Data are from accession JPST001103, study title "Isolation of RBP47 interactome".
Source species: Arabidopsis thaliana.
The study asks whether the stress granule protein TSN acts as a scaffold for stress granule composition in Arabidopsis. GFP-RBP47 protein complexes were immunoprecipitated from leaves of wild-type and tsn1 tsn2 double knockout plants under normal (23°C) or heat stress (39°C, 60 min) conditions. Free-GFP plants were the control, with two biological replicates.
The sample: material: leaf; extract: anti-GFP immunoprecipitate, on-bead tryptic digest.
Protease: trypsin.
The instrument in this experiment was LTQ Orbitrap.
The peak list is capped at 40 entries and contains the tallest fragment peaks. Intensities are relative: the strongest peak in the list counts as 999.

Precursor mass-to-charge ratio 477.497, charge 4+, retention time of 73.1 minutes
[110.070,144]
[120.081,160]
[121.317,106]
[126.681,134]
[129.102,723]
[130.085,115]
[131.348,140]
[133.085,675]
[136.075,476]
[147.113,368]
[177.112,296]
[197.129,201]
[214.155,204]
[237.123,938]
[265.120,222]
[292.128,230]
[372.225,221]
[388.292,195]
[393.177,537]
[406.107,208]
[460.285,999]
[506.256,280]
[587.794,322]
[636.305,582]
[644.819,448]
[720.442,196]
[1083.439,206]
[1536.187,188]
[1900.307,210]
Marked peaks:
m/z 147.113: y1
m/z 388.292: y3
m/z 720.442: y6
m/z 587.794: y10++
m/z 644.819: y11++
m/z 265.120: b2
m/z 393.177: b3
m/z 506.256: b4
m/z 129.102: y1-H2O
m/z 130.085: y1-NH3
m/z 636.305: y11-NH3++
m/z 237.123: a2
m/z 292.128: YQ internal
m/z 110.070: immonium H
m/z 120.081: immonium F
m/z 136.075: immonium Y
Proposed sequence: TYQLLNSDDHANFLKK
Match confidence: near certain, 99%
Modifications: none
Formula: C85H131N23O27
Monoisotopic mass: 1905.9585 Da
Intensity explained: 61%
Backbone bonds with an ion: 8 of 15
Residues whose order the peaks leave open: T1-Y2, S7-H10, A11-F13, L14-K15